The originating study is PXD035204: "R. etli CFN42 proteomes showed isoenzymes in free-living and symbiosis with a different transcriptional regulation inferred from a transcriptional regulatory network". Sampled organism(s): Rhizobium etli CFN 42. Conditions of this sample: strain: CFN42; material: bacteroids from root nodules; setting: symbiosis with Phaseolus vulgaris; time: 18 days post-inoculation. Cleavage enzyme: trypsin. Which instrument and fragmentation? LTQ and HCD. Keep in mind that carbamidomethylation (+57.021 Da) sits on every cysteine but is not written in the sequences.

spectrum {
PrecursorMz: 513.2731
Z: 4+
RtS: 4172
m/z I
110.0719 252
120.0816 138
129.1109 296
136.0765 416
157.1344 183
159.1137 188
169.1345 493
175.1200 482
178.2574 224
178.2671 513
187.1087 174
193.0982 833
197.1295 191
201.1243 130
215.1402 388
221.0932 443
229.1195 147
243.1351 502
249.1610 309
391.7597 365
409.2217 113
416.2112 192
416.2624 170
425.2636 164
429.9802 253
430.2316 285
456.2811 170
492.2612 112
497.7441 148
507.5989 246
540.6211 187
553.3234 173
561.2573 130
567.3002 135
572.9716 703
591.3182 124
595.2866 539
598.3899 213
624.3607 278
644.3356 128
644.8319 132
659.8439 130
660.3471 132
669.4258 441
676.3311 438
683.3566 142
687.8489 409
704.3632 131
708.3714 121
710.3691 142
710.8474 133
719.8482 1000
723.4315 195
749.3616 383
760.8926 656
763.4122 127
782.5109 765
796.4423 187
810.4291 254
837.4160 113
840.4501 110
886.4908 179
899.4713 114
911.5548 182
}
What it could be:
#1 GYLPVTTHSAHYVAHAGLR: firm
Modifications: none
Elemental formula: C93H140N28O25
Mass error: +4.3 ppm
Source protein: Hypothetical conserved protein (RHE_CH01909, Q2K8Z1)
Organism: Rhizobium etli
Neutral mass: 2049.063 Da
Residues whose order the peaks leave open: G1-Y2, S9-H11, A16-L18
Ions assigned: 175.1200 -> y1, 416.2624 -> y4, 553.3234 -> y5, 624.3607 -> y6, 723.4315 -> y7, 886.4908 -> y8, 591.3182 -> y11^2+, 659.8439 -> y12^2+, 710.3691 -> y13^2+, 760.8926 -> y14^2+, 507.5989 -> y14^3+, 810.4291 -> y15^2+, 540.6211 -> y15^3+, 572.9716 -> y16^3+, 429.9802 -> y16^4+, 221.0932 -> b2, 193.0982 -> a2, 110.0719 -> imm H, 136.0765 -> imm Y, 430.2316 -> y16^4+ isotope, 660.3471 -> y12^2+ isotope